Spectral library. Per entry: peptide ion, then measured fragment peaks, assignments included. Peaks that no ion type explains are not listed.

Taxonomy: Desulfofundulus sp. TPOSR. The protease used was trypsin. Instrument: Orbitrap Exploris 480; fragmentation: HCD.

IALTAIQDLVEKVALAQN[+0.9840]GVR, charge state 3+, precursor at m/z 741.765
> 157.134=515 a2
> 175.119=160 y1
> 185.129=1000 b2
> 215.140=170 int(LT)
> 286.177=153 int(ALT)
> 298.212=231 b3
> 331.209=643 y3
> 399.263=122 b4
> 446.238=264 y4
> 574.298=291 y5
> 645.335=403 y6
> 756.921=227 y14^2
> 758.415=419 y7
> 811.948=125 y15-H2O^2
> 812.445=140 y15-NH3^2
> 820.955=371 y15^2
> 829.455=670 y8
> 877.500=506 y16^2
> 913.014=547 y17^2
> 928.527=257 y9
> 963.544=869 y18^2
> 1020.083=488 y19^2
> 1020.581=845 y19^2 13C
> 1055.604=318 y20^2
> 1056.108=496 y20^2 13C
> 1185.658=352 y11
> 1284.747=169 y12
> 1512.860=142 y14
How sure: secure, 99%

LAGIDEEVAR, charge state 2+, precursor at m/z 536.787
> 157.134=410 a2
> 175.120=642 y1
> 185.129=262 b2
> 242.151=226 b3
> 603.310=254 y5
> 718.337=769 y6
> 888.445=1000 y8
> 959.478=402 y9
How sure: secure, 99%

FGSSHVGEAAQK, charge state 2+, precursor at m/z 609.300
> 101.071=293 immonium Q
> 120.081=363 immonium F
> 129.103=780 y1-H2O
> 130.087=349 y1-NH3
> 147.113=706 y1
> 258.146=258 y2-NH3
> 346.209=201 y3
> 417.244=218 y4
> 420.223=341 y8^2
> 463.740=257 y9^2
> 488.224=243 a5
> 507.256=270 y10^2
> 516.225=330 b5
> 535.762=400 y11^2
> 587.293=234 a6
> 600.302=383 precursor-H2O^2
> 600.793=425 precursor-NH3^2
> 603.313=1000 y6
> 615.288=404 b6
> 702.383=558 y7
> 801.358=250 b8
> 839.430=294 y8
> 872.396=374 b9
> 943.429=606 b10
> 1013.484=253 y10
> 1070.518=187 y11
> 1071.501=256 b11
> 1072.506=263 b11 13C
How sure: secure, 99%